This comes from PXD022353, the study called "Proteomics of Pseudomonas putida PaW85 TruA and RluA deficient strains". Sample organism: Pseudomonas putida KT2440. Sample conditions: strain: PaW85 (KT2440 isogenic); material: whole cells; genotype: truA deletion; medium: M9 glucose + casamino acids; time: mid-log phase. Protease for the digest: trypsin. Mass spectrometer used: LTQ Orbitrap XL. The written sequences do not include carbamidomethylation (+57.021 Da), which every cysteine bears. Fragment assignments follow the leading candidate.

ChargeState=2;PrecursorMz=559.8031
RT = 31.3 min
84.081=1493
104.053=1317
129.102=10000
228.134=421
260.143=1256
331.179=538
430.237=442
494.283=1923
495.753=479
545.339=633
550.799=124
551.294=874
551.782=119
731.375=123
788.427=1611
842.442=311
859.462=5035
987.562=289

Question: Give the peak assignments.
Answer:
y4 545.339
y6 788.427
y7 859.462
y7^2+ 430.237
y8 987.562
y8^2+ 494.283
b2 260.143
b3 331.179
y1-H2O 129.102
y7-NH3 842.442
parent-H2O^2+ 550.799
parent-NH3^2+ 551.294
Imm-K-NH3 84.081
Imm-M 104.053

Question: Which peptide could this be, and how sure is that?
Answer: MKANELREK - 0.99

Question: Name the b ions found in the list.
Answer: b2 and b3.

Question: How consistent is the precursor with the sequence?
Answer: The theoretical m/z is 559.8030, which gives an error of +0.2 ppm.

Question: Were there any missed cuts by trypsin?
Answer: Missed after K2 and R7; count 2.